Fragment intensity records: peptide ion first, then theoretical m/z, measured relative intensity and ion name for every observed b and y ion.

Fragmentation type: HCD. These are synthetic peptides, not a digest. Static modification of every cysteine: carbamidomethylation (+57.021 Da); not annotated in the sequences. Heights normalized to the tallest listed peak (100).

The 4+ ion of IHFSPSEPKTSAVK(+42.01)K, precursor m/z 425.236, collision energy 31
[147.113,26] [y1]
[251.150,88] [b2]
[291.655,4] [b5^2+]
[300.855,6] [y8^3+]
[317.218,95] [y2]
[398.219,55] [b3]
[402.253,12] [y7^2+]
[416.287,39] [y3]
[450.779,100] [y8^2+]
[485.251,88] [b4]
[487.324,17] [y4]
[558.817,13] [y10^2+]
[574.356,30] [y5]
[669.336,15] [b6]
[675.404,76] [y6]
[798.378,10] [b7]
[803.499,22] [y7]
[900.551,10] [y8]

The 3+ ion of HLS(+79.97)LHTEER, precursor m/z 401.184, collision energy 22
[175.119,9] [y1]
[251.150,14] [b2]
[267.630,5] [y4^2+]
[304.162,22] [y2]
[334.649,40] [b5^2+]
[336.159,16] [y5^2+]
[385.173,7] [b6^2+]
[392.701,31] [y6^2+]
[418.149,6] [b3]
[433.204,20] [y3]
[449.695,7] [b7^2+]
[476.200,6] [y7^2+]
[514.216,5] [b8^2+]
[532.742,4] [y8^2+]
[534.252,100] [y4]
[668.292,3] [b5]
[671.311,4] [y5]

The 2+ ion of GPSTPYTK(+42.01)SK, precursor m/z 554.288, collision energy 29
[147.113,1] [y1]
[155.081,20] [b2]
[234.145,3] [y2]
[242.114,8] [b3]
[343.161,9] [b4]
[383.211,12] [y6^2+]
[404.250,4] [y3]
[433.735,4] [y7^2+]
[505.298,7] [y4]
[525.777,5] [y9^2+]
[668.361,8] [y5]
[765.414,100] [y6]
[866.462,12] [y7]
[953.494,19] [y8]

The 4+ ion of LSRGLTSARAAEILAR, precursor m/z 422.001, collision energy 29
[175.119,19] [y1]
[180.124,6] [y3^2+]
[201.123,1] [b2]
[236.666,2] [y4^2+]
[246.156,39] [y2]
[314.692,2] [b6^2+]
[357.224,1] [b3]
[359.240,46] [y3]
[405.226,1] [b12^3+]
[414.246,6] [b4]
[450.275,2] [y8^2+]
[471.778,1] [b9^2+]
[472.324,9] [y4]
[485.793,12] [y9^2+]
[495.627,6] [y14^3+]
[507.296,2] [b10^2+]
[524.637,100] [y15^3+]
[527.330,8] [b5]
[529.309,45] [y10^2+]
[542.815,9] [b11^2+]
[579.833,17] [y11^2+]
[601.367,1] [y5]
[607.336,49] [b12^2+]
[628.378,1] [b6]
[663.878,9] [b13^2+]
[664.886,4] [y13^2+]
[743.441,1] [y7]

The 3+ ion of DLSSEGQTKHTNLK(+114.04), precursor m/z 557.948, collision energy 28
[229.118,15] [b2]
[261.156,7] [y1]
[316.150,3] [b3]
[374.240,2] [y2]
[542.299,2] [y8^2+]
[570.810,6] [y9^2+]
[635.331,5] [y10^2+]
[649.802,1] [b12^2+]
[678.847,17] [y11^2+]
[706.344,2] [b13^2+]
[722.363,100] [y12^2+]
[726.389,2] [y5]
[955.532,1] [y7]

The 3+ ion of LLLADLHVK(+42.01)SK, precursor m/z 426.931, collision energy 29
[147.113,5] [y1]
[227.175,31] [b2]
[234.145,10] [y2]
[320.692,17] [y5^2+]
[377.235,22] [y6^2+]
[404.250,22] [y3]
[434.748,24] [y7^2+]
[470.267,63] [y8^2+]
[503.319,29] [y4]
[526.809,100] [y9^2+]
[583.351,19] [y10^2+]
[640.378,35] [y5]
[753.462,14] [y6]
[868.489,25] [y7]
[939.526,26] [y8]

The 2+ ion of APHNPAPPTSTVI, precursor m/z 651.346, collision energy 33
[132.102,9] [y1]
[169.097,3] [b2]
[231.170,30] [y2]
[306.156,10] [b3]
[343.174,22] [b7^2+]
[391.701,18] [b8^2+]
[420.199,53] [b4]
[442.225,55] [b9^2+]
[485.741,9] [b10^2+]
[517.252,17] [b5]
[536.265,31] [b11^2+]
[585.799,9] [b12^2+]
[588.289,100] [b6]
[617.350,4] [y6]
[685.342,14] [b7]
[714.403,42] [y7]
[883.442,21] [b9]
[970.474,14] [b10]
[1071.522,34] [b11]
[1170.590,5] [b12]

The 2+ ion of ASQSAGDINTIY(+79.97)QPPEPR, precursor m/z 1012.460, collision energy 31
[159.076,1] [b2]
[175.119,1] [y1]
[272.172,31] [y2]
[287.135,4] [b3]
[374.167,5] [b4]
[445.204,4] [b5]
[498.267,7] [y4]
[595.320,100] [y5]
[617.253,8] [b7]
[723.378,17] [y6]
[730.337,5] [b8]
[945.427,1] [b10]
[966.408,35] [y7]
[1058.511,1] [b11]
[1079.492,16] [y8]
[1180.540,21] [y9]
[1294.583,33] [y10]
[1301.541,1] [b12]
[1407.667,13] [y11]
[1429.599,1] [b13]
[1522.694,4] [y12]
[1579.715,14] [y13]
[1650.752,5] [y14]
[1737.784,3] [y15]

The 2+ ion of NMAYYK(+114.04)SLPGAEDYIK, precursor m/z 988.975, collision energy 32
[147.113,6] [y1]
[246.091,44] [b2]
[260.197,4] [y2]
[317.128,46] [b3]
[423.260,7] [y3]
[480.191,12] [b4]
[538.287,8] [y4]
[643.254,5] [b5]
[667.330,6] [y5]
[667.851,3] [y11^2+]
[738.367,4] [y6]
[795.388,9] [y7]
[885.392,4] [b6]
[892.441,100] [y8]
[1005.525,16] [y9]
[1092.557,40] [y10]
[1334.695,17] [y11]
[1497.758,11] [y12]
[1660.822,6] [y13]

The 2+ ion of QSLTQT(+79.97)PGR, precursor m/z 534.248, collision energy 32
[175.119,17] [y1]
[216.098,12] [b2]
[329.193,100] [y3]
[510.207,13] [y4]
[638.266,10] [y5]
[739.302,32] [b6]
[852.398,14] [y7]
[939.430,11] [y8]

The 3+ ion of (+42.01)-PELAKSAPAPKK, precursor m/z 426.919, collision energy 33
[147.113,20] [y1]
[186.634,3] [y3^2+]
[269.113,42] [b2]
[270.679,26] [y5^2+]
[275.208,13] [y2]
[291.168,3] [b5^2+]
[349.713,1] [y7^2+]
[372.261,100] [y3]
[382.197,35] [b3]
[413.761,14] [y8^2+]
[443.298,22] [y4]
[449.279,15] [y9^2+]
[453.234,19] [b4]
[505.821,12] [y10^2+]
[540.350,56] [y5]
[570.343,16] [y11^2+]
[581.329,2] [b5]
[611.388,13] [y6]
[668.361,15] [b6]
[698.420,50] [y7]
[739.398,6] [b7]
[826.515,11] [y8]
[897.552,8] [y9]